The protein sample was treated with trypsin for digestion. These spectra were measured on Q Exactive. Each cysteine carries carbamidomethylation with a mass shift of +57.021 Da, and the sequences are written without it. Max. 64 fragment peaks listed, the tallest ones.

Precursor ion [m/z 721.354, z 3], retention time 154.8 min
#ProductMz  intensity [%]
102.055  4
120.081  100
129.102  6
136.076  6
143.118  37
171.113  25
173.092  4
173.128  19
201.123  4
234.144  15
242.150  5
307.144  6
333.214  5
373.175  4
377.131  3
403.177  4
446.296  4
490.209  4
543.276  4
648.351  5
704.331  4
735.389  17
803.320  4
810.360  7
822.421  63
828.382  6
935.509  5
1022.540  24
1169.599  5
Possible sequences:
- AVATEADSTFFSISSSDLVSK [99%]
Theoretical neutral mass: 2161.0427 Da
Bonds covered: 12 of 20
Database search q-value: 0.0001
Neutral mass: 2161.040 Da
Residues the ladder does not order: A1-V2, T4-A6, D7-F10, S16-D17, S20-K21
Assignments: 234.144 is y2, 333.214 is y3, 446.296 is y4, 648.351 is y6, 735.389 is y7, 822.421 is y8, 935.509 is y9, 1022.540 is y10, 1169.599 is y11, 171.113 is b2, 242.150 is b3, 543.276 is b6, 129.102 is y1-H2O, 828.382 is b9-H2O, 143.118 is a2, 173.092 is int. AT, 173.128 is int. SI-CO, 201.123 is int. SI, 377.131 is int. SSSD, 102.055 is imm E, 120.081 is imm F